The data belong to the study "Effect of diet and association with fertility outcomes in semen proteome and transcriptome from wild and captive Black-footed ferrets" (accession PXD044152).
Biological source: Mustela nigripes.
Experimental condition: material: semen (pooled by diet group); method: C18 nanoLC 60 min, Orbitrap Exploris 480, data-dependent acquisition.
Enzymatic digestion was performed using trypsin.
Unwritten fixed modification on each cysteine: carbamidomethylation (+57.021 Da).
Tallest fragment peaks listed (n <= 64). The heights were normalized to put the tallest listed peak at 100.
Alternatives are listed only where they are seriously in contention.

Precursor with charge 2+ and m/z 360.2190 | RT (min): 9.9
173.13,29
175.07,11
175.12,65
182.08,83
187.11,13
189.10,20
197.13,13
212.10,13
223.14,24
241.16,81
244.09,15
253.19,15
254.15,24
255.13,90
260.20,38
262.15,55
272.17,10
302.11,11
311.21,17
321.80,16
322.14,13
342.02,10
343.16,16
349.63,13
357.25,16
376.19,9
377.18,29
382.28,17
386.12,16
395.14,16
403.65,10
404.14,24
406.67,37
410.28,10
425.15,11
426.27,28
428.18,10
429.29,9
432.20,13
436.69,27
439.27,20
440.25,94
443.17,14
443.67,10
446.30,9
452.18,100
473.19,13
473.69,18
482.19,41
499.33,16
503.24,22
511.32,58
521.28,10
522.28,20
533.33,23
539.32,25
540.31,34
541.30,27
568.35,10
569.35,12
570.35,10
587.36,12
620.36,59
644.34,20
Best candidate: VSSSVLK
Est. probability: 90%
Other contenders: none in contention
Formula: C31H58N8O11; Monoisotopic mass: 718.4225 Da; Share of listed intensity explained: 9%; Backbone bonds with an ion: 4 of 6; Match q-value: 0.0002; Measured neutral mass: 718.423 Da; Residues whose order the peaks leave open: S4-V5, L6-K7
What each peak is:
- y2, 260.20
- y4, 446.30
- y5, 533.33
- y6, 620.36
- b2, 187.11
- b4-H2O, 343.16